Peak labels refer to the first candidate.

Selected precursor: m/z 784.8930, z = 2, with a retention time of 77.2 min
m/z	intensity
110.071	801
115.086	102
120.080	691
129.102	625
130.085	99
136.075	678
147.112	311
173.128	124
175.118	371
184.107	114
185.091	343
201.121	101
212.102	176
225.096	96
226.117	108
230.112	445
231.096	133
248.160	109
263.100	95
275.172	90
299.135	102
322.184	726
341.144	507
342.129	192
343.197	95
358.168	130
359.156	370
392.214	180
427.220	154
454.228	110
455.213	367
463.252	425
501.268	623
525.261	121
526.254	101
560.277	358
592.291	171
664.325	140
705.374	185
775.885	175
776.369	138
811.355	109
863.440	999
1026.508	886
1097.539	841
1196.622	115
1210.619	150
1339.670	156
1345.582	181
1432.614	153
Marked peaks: y9 (863.440), y10 (1026.508), y11 (1097.539), immonium Y (136.075), y1-H2O (129.102), b3-H2O (341.144), b2 (230.112), y5 (463.252), b3 (359.156), b4-NH3 (455.213), y1 (147.112), b3-NH3 (342.129), y7 (705.374), y4 (392.214), b2-H2O (212.102), precursor-H2O++ (775.885), y6 (592.291), y13 (1339.670), y12 (1210.619), precursor-NH3++ (776.369), int TE (231.096), b5-H2O (525.261), b4-H2O (454.228), y2 (248.160), b5-NH3 (526.254), y1-NH3 (130.085)
Proposed peptide: QTEIAYGTLEAGSTK
Estimated probability: 99%
Chemical formula: C67H109N17O26
Precursor mass error: -1.0 ppm
Intensity explained: 59%
Bonds covered: 11 of 14
Measured neutral mass: 1567.771 Da
Order not shown by the fragments: Q1-T2, G7-T8, G12-S13

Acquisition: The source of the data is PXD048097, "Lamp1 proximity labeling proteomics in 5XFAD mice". Sample: Mus musculus. Sample conditions: treatment: proximity labeling with Lamp1 bait. Digestion enzyme: trypsin. MS2 spectra: HCD, acquired on Q Exactive.